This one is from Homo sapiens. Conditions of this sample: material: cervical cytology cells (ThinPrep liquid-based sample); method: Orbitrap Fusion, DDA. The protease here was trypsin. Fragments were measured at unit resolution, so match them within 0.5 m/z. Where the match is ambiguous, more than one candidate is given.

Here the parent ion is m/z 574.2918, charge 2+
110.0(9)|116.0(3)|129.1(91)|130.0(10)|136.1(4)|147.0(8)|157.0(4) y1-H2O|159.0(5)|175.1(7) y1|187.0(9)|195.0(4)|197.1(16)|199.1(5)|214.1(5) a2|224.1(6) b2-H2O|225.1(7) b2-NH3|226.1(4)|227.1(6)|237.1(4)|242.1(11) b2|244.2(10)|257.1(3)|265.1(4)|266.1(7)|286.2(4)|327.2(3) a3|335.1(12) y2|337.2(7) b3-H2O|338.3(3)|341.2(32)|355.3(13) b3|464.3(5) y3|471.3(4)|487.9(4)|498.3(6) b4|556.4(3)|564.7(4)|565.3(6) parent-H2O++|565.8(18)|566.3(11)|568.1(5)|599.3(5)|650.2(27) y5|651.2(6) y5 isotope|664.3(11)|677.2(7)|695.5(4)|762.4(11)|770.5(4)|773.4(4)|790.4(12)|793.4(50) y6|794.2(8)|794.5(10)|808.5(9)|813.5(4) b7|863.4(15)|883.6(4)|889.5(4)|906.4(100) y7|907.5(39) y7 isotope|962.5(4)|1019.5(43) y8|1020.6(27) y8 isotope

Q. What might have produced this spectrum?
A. KLLE(me)GEEC(cam)R (probable)

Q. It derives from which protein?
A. Keratin, type II cytoskeletal 73 (KRT73, Q86Y46), residues 436 to 444; it is shared, with other genes numbering 9.

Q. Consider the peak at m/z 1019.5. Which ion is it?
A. Peak at m/z 1019.5, assigned y8: the last 8 residues (LLEGEECR), charge 1+.

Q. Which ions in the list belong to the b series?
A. b2, b3, b4 and b7.

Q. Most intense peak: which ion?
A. The peak at m/z 906.4 is y7: the last 7 residues (LEGEECR), charge 1+.